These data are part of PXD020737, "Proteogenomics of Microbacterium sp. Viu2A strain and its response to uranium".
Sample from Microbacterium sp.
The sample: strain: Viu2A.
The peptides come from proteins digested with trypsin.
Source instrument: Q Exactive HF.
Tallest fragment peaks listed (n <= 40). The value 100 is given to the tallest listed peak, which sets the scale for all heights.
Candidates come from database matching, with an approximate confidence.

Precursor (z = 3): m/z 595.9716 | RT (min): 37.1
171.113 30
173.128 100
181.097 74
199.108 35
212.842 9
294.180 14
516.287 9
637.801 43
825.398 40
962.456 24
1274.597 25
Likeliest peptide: SIPTLPSGAHGHDNNIR
Match confidence: fairly confident
PTMs: none | Chemical formula: C75H120N26O25 | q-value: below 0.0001 | From protein: Transcription termination factor Rho (rho, A0A4Y4B8I8) | Residues: 620-636 | Observed mass: 1784.893 Da
Fragment ions: internal-PT-CO = 171.113 | a2 = 173.128 | internal-PT-H2O = 181.097 | internal-PT = 199.108 | y4 = 516.287 | y12++ = 637.801 | y7 = 825.398 | y8 = 962.456 | y12 = 1274.597